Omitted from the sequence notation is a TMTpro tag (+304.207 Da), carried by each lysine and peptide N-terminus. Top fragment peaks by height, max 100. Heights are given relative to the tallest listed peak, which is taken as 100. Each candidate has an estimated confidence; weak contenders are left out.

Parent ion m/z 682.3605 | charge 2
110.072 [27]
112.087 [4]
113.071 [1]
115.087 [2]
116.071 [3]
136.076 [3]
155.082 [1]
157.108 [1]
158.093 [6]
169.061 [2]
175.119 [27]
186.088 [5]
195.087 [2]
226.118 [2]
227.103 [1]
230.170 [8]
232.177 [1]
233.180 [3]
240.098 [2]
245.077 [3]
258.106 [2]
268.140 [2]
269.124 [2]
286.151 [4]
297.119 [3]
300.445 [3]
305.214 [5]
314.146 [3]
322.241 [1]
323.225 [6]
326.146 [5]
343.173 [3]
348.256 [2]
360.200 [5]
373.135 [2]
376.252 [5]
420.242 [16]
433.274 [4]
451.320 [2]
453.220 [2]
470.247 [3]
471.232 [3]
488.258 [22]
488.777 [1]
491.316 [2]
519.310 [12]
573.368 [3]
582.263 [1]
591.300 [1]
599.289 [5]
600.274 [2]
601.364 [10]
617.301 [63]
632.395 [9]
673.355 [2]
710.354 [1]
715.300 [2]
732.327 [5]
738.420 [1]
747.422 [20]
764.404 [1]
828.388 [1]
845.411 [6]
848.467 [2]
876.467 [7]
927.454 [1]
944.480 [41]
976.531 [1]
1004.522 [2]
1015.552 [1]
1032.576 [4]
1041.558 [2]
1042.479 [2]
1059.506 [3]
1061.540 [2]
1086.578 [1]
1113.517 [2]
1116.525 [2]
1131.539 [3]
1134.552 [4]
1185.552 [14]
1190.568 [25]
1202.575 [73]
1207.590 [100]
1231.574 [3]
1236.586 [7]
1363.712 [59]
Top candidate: DVIDEQGQR - very high, 99%
Theoretical neutral mass: 1362.7064 Da; Precursor mass error: +0.0 ppm; Share of listed intensity explained: 48%; Cleavages seen: 8 of 8; Species: Homo sapiens; Neutral mass: 1362.706 Da; Residues the ladder does not order: none
Marked peaks: 112.087: imm. R-NH3; 157.108: y1-H2O; 158.093: y1-NH3; 175.119: y1; 286.151: y2-NH3; 305.214: cleaved tag; 314.146: QGQ internal; 343.173: y3-NH3; 360.200: y3; 373.135: DEQ internal; 420.242: b1; 470.247: y4-H2O; 471.232: y4-NH3; 488.258: y4; 491.316: a2; 519.310: b2; 599.289: y5-H2O; 600.274: y5-NH3; 617.301: y5; 632.395: b3; 673.355: p-H2O++; 715.300: y6-NH3; 732.327: y6; 747.422: b4; 828.388: y7-NH3; 845.411: y7; 848.467: a5; 876.467: b5; 927.454: y8-NH3; 944.480: y8; 976.531: a6; 1004.522: b6; 1061.540: b7; 1363.712: p

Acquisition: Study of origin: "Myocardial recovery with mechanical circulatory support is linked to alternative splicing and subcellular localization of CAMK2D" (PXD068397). Sample: Homo sapiens. The protease here was trypsin. Run on Q Exactive HF-X. Charge deconvolution was applied to those fragments whose charge was readable.